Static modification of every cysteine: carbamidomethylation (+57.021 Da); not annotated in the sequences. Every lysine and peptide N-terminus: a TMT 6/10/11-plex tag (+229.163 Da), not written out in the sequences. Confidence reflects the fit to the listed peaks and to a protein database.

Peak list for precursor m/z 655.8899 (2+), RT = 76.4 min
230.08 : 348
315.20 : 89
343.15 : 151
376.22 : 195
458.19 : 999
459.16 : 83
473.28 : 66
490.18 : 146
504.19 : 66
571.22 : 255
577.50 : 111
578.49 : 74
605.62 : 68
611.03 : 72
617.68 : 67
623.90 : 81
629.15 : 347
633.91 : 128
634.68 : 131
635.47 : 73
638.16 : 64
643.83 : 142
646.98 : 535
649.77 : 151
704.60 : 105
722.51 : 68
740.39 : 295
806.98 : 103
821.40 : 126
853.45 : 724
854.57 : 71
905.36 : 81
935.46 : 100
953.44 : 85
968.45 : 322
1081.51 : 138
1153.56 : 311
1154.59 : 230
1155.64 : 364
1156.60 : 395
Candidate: LDLSYNK
Assignment confidence: moderate
Could also be: IDLSYNK - very low
Leucine and isoleucine cannot be told apart here.
Annotated peaks (top candidate): a1 (315.20), b1 (343.15), y1 (376.22), b2 (458.19), b2 isotope (459.16), y2-17 (473.28), y2 (490.18), b3 (571.22), parent-18^2 (646.98), y4-18 (722.51), y4 (740.39), b5 (821.40), y5 (853.45), y5 isotope (854.57), b6 (935.46), y6 (968.45)

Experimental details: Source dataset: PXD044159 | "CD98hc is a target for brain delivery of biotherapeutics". The biological material was derived from Homo sapiens. Brain capillaries lysed in DDM buffer, sonicated, reduced/alkylated, TCA-precipitated, LysC/trypsin digested, TMT 10-plex labelled, pooled, high-pH reversed-phase fractionated into 8 fractions; LC-MS2/MS3 on Orbitrap Fusion. The protein sample was treated with trypsin for digestion. Spectra were acquired by CID fragmentation; the instrument was Orbitrap Fusion. Fragment m/z values are accurate only to about 0.5.